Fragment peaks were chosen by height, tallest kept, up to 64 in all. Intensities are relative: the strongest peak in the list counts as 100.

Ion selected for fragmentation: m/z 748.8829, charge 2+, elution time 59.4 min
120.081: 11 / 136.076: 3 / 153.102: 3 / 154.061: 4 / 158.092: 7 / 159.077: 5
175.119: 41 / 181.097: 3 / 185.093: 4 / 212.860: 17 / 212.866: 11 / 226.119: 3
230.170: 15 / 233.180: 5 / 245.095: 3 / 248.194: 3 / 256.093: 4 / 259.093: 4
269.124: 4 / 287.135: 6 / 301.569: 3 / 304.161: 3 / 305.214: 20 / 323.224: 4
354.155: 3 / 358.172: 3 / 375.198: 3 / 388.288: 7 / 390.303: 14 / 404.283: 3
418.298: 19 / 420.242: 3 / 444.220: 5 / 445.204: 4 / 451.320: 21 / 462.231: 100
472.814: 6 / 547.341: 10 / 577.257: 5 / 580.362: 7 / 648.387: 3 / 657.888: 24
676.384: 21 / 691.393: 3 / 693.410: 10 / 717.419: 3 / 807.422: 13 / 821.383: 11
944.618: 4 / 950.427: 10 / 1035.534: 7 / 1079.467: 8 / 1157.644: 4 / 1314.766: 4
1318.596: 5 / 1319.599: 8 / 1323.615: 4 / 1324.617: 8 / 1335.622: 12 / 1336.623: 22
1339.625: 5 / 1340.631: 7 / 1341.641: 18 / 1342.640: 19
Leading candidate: (tmtpro)-IEEMLDSAER, 99%
Modifications: a TMTpro tag on the N-terminus; Molecular formula: C56[13C]7H106N14[15N]2O23S; Precursor error: -0.0 ppm; Bonds covered: 9 of 9; Protein: Double-strand break repair protein MRE11 (Mre11, Q9JIM0); Protein's organism: Rattus norvegicus; Order taken from the database: none
Ion assignments:
120.081: 11 "?" / 136.076: 3 "?" / 153.102: 3 "?" / 154.061: 4 "?" / 158.092: 7 "y1-NH3+" / 159.077: 5 "SA internal"
175.119: 41 "y1+" / 181.097: 3 "?" / 185.093: 4 "?" / 212.860: 17 "?" / 212.866: 11 "?" / 226.119: 3 "?"
230.170: 15 "?" / 233.180: 5 "?" / 245.095: 3 "?" / 248.194: 3 "?" / 256.093: 4 "?" / 259.093: 4 "EE internal"
269.124: 4 "?" / 287.135: 6 "y2-NH3+" / 301.569: 3 "?" / 304.161: 3 "y2+" / 305.214: 20 "whole tag" / 323.224: 4 "?"
354.155: 3 "?" / 358.172: 3 "y3-NH3+" / 375.198: 3 "y3+" / 388.288: 7 "?" / 390.303: 14 "a1+" / 404.283: 3 "?"
418.298: 19 "b1+" / 420.242: 3 "?" / 444.220: 5 "y4-H2O+" / 445.204: 4 "y4-NH3+" / 451.320: 21 "?" / 462.231: 100 "y4+"
472.814: 6 "?" / 547.341: 10 "b2+" / 577.257: 5 "y5+" / 580.362: 7 "?" / 648.387: 3 "a3+" / 657.888: 24 "?"
676.384: 21 "b3+" / 691.393: 3 "?" / 693.410: 10 "?" / 717.419: 3 "?" / 807.422: 13 "b4+" / 821.383: 11 "y7+"
944.618: 4 "?" / 950.427: 10 "y8+" / 1035.534: 7 "b6+" / 1079.467: 8 "y9+" / 1157.644: 4 "?" / 1314.766: 4 "?"
1318.596: 5 "?" / 1319.599: 8 "?" / 1323.615: 4 "?" / 1324.617: 8 "?" / 1335.622: 12 "?" / 1336.623: 22 "?"
1339.625: 5 "?" / 1340.631: 7 "?" / 1341.641: 18 "?" / 1342.640: 19 "?"

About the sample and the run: This one is from Rattus norvegicus. The sample: material: whole brain. Digestion of the proteins employed trypsin. Recorded with HCD fragmentation (instrument: Orbitrap Fusion).